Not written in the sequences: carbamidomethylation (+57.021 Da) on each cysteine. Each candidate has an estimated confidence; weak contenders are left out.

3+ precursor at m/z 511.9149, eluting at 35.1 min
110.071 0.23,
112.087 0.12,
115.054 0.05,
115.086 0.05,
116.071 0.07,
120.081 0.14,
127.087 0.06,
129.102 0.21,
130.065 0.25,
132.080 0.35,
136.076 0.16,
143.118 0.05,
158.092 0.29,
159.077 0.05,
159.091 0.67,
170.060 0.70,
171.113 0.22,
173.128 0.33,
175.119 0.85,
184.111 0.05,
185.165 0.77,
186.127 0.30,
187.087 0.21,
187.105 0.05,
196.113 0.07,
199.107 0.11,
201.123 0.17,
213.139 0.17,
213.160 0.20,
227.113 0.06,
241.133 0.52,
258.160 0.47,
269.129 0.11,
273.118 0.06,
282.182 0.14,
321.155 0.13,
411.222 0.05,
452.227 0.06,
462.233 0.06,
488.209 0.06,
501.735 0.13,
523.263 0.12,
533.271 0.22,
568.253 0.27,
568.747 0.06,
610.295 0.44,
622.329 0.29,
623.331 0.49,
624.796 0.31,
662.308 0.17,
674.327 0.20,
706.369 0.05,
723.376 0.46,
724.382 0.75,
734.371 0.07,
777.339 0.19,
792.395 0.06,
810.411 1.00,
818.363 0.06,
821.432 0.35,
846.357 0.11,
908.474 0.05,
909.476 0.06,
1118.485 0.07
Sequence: WVIDSRDEATGER
Match confidence: 0.99
Other possibilities: none found
Modifications: none | Elemental formula: C64H100N20O24 | Theoretical neutral mass: 1532.7219 Da | Explained intensity: 28% | Backbone bonds with an ion: 8 of 12 | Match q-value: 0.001 | Order taken from the database: D4-R6, T10-E12
Annotation: imm. R-NH3 112.09, y(1)-NH3 158.09, imm. W 159.09, y(1) 175.12, a(2) 258.16, y(4) 462.23, internal-SRDE 488.21, y(9)-H2O(2+) 501.74, y(5) 533.27, y(10)(2+) 568.25, y(11)(2+) 624.80, y(6) 662.31, y(12)(2+) 674.33, y(7) 777.34, y(10)-NH3 1118.49

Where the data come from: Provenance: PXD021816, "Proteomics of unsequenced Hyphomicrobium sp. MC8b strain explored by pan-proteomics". The origin of the sample is Hyphomicrobium sp. MC8b. The sample: strain: MC8b; material: cells; medium: mineral minimal medium; time: exponential phase; genome: PRJEB40967. Enzymatic digestion was performed using trypsin. MS instrument: Q Exactive HF.